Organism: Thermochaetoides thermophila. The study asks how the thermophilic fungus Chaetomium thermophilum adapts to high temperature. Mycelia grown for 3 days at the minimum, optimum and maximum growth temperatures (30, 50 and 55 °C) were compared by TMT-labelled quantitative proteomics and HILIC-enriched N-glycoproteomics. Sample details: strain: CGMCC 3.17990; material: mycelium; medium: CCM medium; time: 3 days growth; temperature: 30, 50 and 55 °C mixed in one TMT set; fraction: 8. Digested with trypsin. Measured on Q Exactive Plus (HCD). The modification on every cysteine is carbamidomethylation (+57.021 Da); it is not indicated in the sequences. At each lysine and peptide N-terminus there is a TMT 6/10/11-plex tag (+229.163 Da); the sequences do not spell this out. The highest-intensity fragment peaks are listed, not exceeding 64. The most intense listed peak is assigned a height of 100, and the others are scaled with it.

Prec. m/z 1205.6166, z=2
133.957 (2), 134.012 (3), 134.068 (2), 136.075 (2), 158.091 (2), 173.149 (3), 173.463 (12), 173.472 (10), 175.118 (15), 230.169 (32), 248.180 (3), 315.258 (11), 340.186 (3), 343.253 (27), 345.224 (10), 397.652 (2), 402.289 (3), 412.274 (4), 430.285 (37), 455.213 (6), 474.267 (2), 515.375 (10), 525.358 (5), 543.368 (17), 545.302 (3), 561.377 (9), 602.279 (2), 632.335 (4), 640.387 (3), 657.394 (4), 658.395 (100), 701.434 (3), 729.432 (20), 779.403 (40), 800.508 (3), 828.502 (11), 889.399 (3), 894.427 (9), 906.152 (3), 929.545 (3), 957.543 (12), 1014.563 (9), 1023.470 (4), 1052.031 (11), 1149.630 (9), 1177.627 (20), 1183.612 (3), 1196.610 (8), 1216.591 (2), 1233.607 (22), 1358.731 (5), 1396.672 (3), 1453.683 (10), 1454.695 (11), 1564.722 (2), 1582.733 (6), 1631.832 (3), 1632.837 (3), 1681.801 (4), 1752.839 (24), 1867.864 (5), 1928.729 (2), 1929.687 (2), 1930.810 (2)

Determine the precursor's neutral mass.
(m/z − 1.00728) × 2 = 2409.219 Da.

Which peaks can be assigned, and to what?
b4 at 658.40, y7 at 779.40, b2 at 430.29, tag ion at 230.17, b1 at 343.25, y16 at 1752.84, y11 at 1233.61, b5 at 729.43, b9 at 1177.63, b3 at 543.37, y1 at 175.12, b7 at 957.54, y13+i at 1454.70, b6 at 828.50, a1 at 315.26, a3 at 515.38, y3 at 345.22, y13 at 1453.68, a9 at 1149.63, y8 at 894.43, b8 at 1014.56, precursor-18^2 at 1196.61, int. PLED at 455.21, y14 at 1582.73, b3-18 at 525.36, y17 at 1867.86, y15 at 1681.80, b2-18 at 412.27, y6 at 632.34, y9 at 1023.47, a2 at 402.29, b13+i at 1632.84, a6 at 800.51, a7 at 929.55, b13 at 1631.83, y5 at 545.30, int. PLE at 340.19, b4-18 at 640.39, a5 at 701.43, y12 at 1396.67, y14-18 at 1564.72, immonium Y at 136.08, y4 at 474.27, y11-17 at 1216.59, y1-17 at 158.09, int. PLEDF at 602.28

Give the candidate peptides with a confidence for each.
LSIN(deam)AVEGYPLEDFSAEAVR
P(correct): 99%
Alternatives: none

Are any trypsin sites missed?
No.

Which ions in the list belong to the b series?
b1, b2, b3, b4, b5, b6, b7, b8, b9 and b13.

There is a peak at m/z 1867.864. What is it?
You are looking at y17 at m/z 1867.864, which corresponds to the last 17 residues (NAVEGYPLEDFSAEAVR), charge 1+.